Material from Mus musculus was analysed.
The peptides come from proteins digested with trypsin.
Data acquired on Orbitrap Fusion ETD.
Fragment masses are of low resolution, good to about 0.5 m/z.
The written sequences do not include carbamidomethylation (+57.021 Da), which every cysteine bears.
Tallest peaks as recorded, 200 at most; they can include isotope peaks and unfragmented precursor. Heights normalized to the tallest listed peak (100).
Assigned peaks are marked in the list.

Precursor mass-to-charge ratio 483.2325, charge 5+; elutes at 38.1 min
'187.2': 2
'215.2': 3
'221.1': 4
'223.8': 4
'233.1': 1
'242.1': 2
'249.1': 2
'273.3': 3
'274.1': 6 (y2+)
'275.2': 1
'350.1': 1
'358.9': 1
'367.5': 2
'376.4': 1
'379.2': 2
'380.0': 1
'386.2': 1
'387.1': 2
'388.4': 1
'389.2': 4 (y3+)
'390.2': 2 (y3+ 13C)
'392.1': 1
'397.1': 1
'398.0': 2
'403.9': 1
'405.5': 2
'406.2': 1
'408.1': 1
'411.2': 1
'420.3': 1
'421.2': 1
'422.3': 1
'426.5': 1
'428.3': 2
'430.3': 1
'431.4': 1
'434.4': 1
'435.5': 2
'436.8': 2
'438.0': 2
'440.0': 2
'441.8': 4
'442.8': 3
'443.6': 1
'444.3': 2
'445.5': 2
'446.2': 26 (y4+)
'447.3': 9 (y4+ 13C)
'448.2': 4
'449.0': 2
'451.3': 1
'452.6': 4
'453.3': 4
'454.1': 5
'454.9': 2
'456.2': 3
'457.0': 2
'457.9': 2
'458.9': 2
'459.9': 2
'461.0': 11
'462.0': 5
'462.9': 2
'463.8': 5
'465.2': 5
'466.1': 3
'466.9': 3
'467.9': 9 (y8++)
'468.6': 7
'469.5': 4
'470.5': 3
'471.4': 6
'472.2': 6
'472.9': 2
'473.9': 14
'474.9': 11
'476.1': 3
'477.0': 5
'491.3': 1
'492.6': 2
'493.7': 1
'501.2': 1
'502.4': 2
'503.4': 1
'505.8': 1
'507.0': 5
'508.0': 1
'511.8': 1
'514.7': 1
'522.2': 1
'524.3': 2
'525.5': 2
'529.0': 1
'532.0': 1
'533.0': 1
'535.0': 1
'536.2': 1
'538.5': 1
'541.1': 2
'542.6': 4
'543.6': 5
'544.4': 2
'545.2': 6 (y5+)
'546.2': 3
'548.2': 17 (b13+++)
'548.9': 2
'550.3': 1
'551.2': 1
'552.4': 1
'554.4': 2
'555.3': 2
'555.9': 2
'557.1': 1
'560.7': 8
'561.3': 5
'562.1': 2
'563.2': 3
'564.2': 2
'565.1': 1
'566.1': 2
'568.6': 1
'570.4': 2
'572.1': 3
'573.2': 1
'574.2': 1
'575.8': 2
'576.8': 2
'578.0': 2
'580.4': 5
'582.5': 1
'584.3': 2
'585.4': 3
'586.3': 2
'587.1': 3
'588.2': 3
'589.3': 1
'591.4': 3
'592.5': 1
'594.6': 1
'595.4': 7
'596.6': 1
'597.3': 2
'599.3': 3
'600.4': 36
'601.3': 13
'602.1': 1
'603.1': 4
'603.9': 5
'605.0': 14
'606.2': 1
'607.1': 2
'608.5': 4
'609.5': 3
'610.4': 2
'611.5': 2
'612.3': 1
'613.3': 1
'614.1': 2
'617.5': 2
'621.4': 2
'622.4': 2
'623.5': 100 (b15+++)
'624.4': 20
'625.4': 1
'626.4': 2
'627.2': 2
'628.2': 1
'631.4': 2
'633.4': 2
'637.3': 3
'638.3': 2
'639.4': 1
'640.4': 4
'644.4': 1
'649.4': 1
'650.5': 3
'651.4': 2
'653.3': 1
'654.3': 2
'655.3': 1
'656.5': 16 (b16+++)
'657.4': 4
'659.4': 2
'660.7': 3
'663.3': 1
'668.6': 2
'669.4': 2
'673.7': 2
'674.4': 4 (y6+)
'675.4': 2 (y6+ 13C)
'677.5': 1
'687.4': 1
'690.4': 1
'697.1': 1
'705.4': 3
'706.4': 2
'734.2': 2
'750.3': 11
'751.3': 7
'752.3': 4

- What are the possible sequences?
    RGDFFYHSENPKYPEVGDVR, probability 99%

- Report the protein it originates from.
  Transmembrane protein 43 (Tmem43, Q9DBS1), residues 221 to 240.

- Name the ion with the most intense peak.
  What appears at m/z 623.5 is b15+++, namely the first 15 residues (RGDFFYHSENPKYPE), charge 3+.

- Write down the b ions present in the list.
  b13, b15 and b16.